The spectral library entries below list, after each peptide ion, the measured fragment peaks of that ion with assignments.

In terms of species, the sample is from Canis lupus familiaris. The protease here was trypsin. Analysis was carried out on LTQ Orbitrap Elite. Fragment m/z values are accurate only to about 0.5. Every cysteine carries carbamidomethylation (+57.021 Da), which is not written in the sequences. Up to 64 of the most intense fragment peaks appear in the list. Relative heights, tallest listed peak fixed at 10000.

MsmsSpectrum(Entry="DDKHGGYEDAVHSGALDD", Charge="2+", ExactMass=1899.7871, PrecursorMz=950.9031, mzs=[478.17,577.19,649.23,650.37,655.84,696.29,697.41,704.26,705.39,712.01,714.25,725.75,734.89,761.42,763.21,770.28,771.24,771.88,772.91,776.36,786.26,787.34,793.42,804.37,812.70,813.44,818.08,821.55,822.39,827.18,829.33,835.78,836.41,837.34,866.43,869.63,875.45,884.42,885.47,886.49,887.56,891.03,893.67,902.33,905.35,906.29,908.71,920.36,922.55,923.51,932.28,933.22,934.21,994.72,999.36,1017.32,1088.41,1187.38,1188.53,1324.55,1325.56,1348.60,1405.69,1542.57], intensities=[2439,1058,1331,1198,894,1027,1440,825,2301,1359,5254,821,940,922,822,3254,1320,3184,989,1338,1403,1220,860,2646,852,894,844,1001,1428,3755,854,3716,1395,859,944,847,4531,10000,1555,978,836,845,3848,1010,923,1085,903,947,1205,794,5171,5713,1062,1305,1938,2086,1133,5166,1181,2773,948,3032,6826,1927], ion=["b4-H2O+","y6+","","","","y7-H2O+","","","","","y7+","","b14++","","","b15++","","y15++","","","","","","","","y8+","","","","","","y16++","","","","","","y9+","y9+ M+1","","","","y17++","b8+","","","","","","","","","","","y10+ or b9-H2O+","b9+","b10+","b11+","b11+ M+1","b12+","b12+ M+1","y13+","y14+","y15+"])
Certainty: high

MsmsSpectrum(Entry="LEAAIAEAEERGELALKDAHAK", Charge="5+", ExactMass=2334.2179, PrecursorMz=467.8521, mzs=[173.11,201.16,215.13,235.61,243.04,250.04,254.00,272.61,285.21,314.15,316.25,333.76,349.66,357.29,367.46,382.12,383.14,385.09,385.80,388.86,391.70,401.16,406.29,413.18,423.19,424.71,432.62,434.86,436.79,437.96,440.37,450.21,451.73,456.01,457.53,458.71,460.26,473.94,480.39,484.08,488.54,498.33,499.33,506.23,522.97,541.42,546.59,547.34,550.43,555.90,569.30,577.99,583.59,589.76,601.62,604.39,607.11,608.30,613.42,651.10,672.52,698.48,746.39,798.53], intensities=[237,638,618,311,558,272,674,291,348,512,297,212,905,514,475,242,865,2264,320,448,319,422,241,349,421,587,820,377,281,4636,296,1080,507,860,700,2001,2195,279,614,1354,2288,1844,303,271,2534,465,10000,777,572,242,1281,488,887,8999,1637,269,224,277,8071,2250,401,312,363,273], ion=["","","a2+","","b2+","","","","","b3+","","","b7++","","","","","b4+ or y11+++","","","","","","","","","","","","","","","","","","","","","","y9++","","b5+","b5+ M+1","","y14+++","","y15+++","","","","b6+","","","y16+++","","","","","y17+++","y18+++","","","",""])
Certainty: high

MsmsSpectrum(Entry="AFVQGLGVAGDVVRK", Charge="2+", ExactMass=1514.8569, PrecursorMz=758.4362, mzs=[288.23,454.29,488.26,500.56,501.39,502.33,503.31,515.75,567.16,571.24,590.94,595.20,599.77,616.41,627.84,632.56,643.42,649.71,655.41,656.33,673.39,690.84,699.25,707.45,708.12,714.18,721.29,723.08,726.11,727.12,728.50,740.25,741.40,742.52,744.40,745.27,749.25,772.36,791.39,805.56,839.67,843.50,865.47,887.07,900.53,901.61,903.47,904.51,924.55,941.22,942.89,944.10,967.08,1013.70,1014.86,1027.56,1070.72,1071.70,1102.92,1181.87,1213.52,1325.10,1369.96,1441.59], intensities=[1090,1433,1138,1852,4951,1213,1859,1097,2015,1515,6772,1129,3689,1455,1945,6177,2361,4919,2549,1810,5879,3147,1573,1366,1573,1880,3481,1841,3491,4683,3025,7881,4182,1155,6489,1816,5889,1261,2625,1116,1243,2302,1594,3340,10000,3206,1157,2062,1247,1526,2020,1122,2456,2993,3784,1257,8408,3872,1293,1200,1447,1249,1432,1310], ion=["","","","","y4+","y4+ M+1","b5+","","","","","","y12++","y5+ or b6+","","","","y13++","b7-H2O+ or y6-H2O+","","y6+ or b7+","","","","","","","y14++","","","","","","","y7+","y7+ M+1","precursor-H2O++","b8+","","","","y8+ or b9+","","","y9+","y9+ M+1","","","","","","","","y10+","","","y11+","y11+ M+1","","","","","",""])
Certainty: high